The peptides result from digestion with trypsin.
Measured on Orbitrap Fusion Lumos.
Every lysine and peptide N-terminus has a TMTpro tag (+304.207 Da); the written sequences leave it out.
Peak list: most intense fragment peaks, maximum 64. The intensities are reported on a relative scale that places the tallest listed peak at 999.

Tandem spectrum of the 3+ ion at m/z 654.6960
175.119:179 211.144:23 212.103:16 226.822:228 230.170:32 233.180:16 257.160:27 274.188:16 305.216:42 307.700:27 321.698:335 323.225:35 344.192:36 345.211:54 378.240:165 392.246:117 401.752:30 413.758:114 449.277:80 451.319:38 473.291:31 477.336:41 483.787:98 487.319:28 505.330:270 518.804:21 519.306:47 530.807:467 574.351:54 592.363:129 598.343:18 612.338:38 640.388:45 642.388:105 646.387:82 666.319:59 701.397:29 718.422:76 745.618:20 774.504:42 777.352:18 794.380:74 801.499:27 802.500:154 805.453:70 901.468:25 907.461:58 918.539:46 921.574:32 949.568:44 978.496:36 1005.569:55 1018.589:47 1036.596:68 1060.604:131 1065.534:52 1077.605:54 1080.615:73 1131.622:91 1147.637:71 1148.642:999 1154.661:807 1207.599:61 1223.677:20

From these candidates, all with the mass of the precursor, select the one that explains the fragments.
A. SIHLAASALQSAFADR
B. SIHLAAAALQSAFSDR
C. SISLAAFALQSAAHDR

Choice A, SIHLAASALQSAFADR. The b and y ions that match come to 14 for A, 10 for B and 4 for C.

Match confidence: 99%
Ion assignments:
y1: 175.119
whole tag: 305.216
b3 2+: 321.698
b4 2+: 378.240
b1: 392.246
b5 2+: 413.758
b6 2+: 449.277
a2: 477.336
b7-H2O 2+: 483.787
b2-H2O: 487.319
b2: 505.330
b8-H2O 2+: 519.306
b3: 642.388
y6: 666.319
y7-NH3: 777.352
y7: 794.380
y8: 907.461
y9: 978.496
y10: 1065.534
y12: 1207.599
Further peaks fit a co-eluting peptide: SLSPLFSVR (2+, m/z 655.39): y2 274.188, b3 592.363, y6 718.422, b5 802.500, y7 805.453, y8 918.539, b6 949.568, b7 1036.596